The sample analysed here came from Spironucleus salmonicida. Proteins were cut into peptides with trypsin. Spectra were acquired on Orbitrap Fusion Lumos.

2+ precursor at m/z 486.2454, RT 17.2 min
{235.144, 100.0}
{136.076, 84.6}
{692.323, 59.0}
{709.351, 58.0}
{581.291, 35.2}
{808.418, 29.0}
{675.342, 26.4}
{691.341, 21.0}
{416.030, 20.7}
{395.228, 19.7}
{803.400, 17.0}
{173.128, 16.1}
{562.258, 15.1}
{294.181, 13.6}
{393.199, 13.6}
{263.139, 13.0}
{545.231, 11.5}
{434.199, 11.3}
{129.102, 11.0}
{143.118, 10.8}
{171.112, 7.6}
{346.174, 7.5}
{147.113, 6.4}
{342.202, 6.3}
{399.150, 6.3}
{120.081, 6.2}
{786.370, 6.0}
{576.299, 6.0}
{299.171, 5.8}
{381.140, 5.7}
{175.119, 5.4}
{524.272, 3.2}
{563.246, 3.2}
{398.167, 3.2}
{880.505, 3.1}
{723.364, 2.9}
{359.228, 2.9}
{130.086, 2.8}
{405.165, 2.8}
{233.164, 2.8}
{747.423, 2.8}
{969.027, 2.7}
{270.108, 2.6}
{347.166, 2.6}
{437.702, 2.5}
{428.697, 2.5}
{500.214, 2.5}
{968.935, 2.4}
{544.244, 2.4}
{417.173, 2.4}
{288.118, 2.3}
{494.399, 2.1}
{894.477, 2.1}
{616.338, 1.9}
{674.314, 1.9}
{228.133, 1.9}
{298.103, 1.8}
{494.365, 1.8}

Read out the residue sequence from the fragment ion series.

The precursor is at m/z 486.2454, its charge is 2+, and its neutral mass is 970.476 Da.

y series from the C-terminal end, starting value H2O + H+ (19.018):
y1 147.113: +128.095 = K
y2 294.181: +147.068 = F
y3 395.228: +101.047 = T
y4 524.272: +129.044 = E
y5 581.291: +57.019 = G
y6 709.351: +128.060 = Q
y7 808.418: +99.067 = V
From the last y ion to the whole peptide (MH+): 163.07 = Y

Peptide: YVQGETFK | calculated mass: 970.476 Da.

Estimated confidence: 0.99
Interpreted peaks:
147.113 y_1
294.181 y_2
395.228 y_3
524.272 y_4
581.291 y_5
709.351 y_6
808.418 y_7
263.139 b_2
129.102 y_1-H2O
130.086 y_1-NH3
691.341 y_6-H2O
692.323 y_6-NH3
346.174 y_6-H2O++
235.144 a_2
228.133 VQ internal
270.108 GET-H2O internal
288.118 GET internal
120.081 imm F
136.076 imm Y